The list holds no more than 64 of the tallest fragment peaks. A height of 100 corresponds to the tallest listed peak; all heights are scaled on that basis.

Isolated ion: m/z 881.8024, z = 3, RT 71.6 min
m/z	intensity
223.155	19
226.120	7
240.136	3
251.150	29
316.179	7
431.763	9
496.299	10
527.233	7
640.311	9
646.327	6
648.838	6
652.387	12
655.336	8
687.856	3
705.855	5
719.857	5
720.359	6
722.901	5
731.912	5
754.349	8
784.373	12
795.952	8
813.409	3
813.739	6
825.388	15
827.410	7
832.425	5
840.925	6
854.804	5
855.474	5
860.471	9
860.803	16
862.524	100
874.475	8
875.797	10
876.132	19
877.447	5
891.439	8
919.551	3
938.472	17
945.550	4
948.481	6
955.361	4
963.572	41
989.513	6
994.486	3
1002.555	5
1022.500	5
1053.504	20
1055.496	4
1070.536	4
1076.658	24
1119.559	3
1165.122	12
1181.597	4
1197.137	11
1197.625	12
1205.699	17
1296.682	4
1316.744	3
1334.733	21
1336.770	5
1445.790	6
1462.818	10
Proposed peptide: HLM(ox)ELNALDKQEELTPLGVHLAR (99%)
Formula: C115H191N33O36S
Error: +0.1 ppm
Share of listed intensity explained: 82%
Bond coverage: 15 of 22
Protein: ATP-dependent DNA/RNA helicase DHX36 (DHX36, Q9H2U1)
Taxon: Homo sapiens
Residues whose order the peaks leave open: H1-L2, M3-E4, P16-L17, G18-V19, H20-R23
Marked peaks: a2 = 223.155, y4-NH3^2+ = 240.136, b2 = 251.150, y8^2+ = 431.763, y4 = 496.299, b4 = 527.233, b5 = 640.311, b11-H2O^2+ = 646.327, y6 = 652.387, b11^2+ = 655.336, b12^2+ = 719.857, b12^2+ isotope = 720.359, y13-H2O^2+ = 722.901, y13^2+ = 731.912, b6 = 754.349, b13^2+ = 784.373, y14^2+ = 795.952, b7 = 825.388, b14^2+ = 840.925, precursor-CH4SO^3+ = 860.471, precursor-CH4SO^3+ isotope = 860.803, y8 = 862.524, b8-CH4SO = 874.475, precursor-H2O^3+ = 875.797, precursor-NH3^3+ = 876.132, b15^2+ = 891.439, b8 = 938.472, y9-H2O = 945.550, y9 = 963.572, y18^2+ = 1002.555, b9 = 1053.504, y10 = 1076.658, y21-CH4SO^2+ = 1165.122, b10 = 1181.597, y21^2+ = 1197.137, y11 = 1205.699, y12-H2O = 1316.744, y12 = 1334.733, y13-NH3 = 1445.790, y13 = 1462.818

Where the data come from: The sample was sourced from Homo sapiens. The sample was digested using trypsin. Fragmentation by HCD.